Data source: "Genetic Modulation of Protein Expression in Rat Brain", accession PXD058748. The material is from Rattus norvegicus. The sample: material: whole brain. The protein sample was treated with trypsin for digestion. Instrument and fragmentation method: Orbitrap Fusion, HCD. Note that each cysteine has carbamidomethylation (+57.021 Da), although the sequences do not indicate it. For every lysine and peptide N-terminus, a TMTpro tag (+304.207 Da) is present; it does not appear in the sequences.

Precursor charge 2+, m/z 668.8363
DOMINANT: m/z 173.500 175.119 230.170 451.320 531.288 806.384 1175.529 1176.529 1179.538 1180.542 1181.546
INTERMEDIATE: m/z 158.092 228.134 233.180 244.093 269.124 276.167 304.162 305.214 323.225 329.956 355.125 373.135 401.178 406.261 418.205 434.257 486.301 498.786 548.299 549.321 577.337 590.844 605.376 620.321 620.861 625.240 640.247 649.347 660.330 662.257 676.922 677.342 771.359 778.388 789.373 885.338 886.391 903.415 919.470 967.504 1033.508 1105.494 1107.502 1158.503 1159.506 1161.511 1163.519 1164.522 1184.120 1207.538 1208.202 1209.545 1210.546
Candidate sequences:
- ENEELNER (0.99)
Modifications: only the fixed ones
Chemical formula: C48[13C]7H90N14[15N]2O22
Calculated mass: 1335.6591 Da
Intensity explained: 34%
Protein match: Rho-associated protein kinase 1 (Rock1, Q63644)
Protein positions: 958-965
Measured neutral mass: 1335.658 Da
Stretches of unproven order: none
Assignments:
  175.12 y_1
  304.16 y_2
  418.21 y_3
  531.29 y_4
  660.33 y_5
  789.37 y_6
  903.42 y_7
  434.26 b_1
  548.30 b_2
  677.34 b_3
  806.38 b_4
  919.47 b_5
  1033.51 b_6
  158.09 y_1-NH3
  401.18 y_3-NH3
  771.36 y_6-H2O
  886.39 y_7-NH3
  406.26 a_1
  649.35 a_3
  778.39 a_4
  355.13 internal NEE-H2O
  373.14 internal NEE
  305.21 whole tag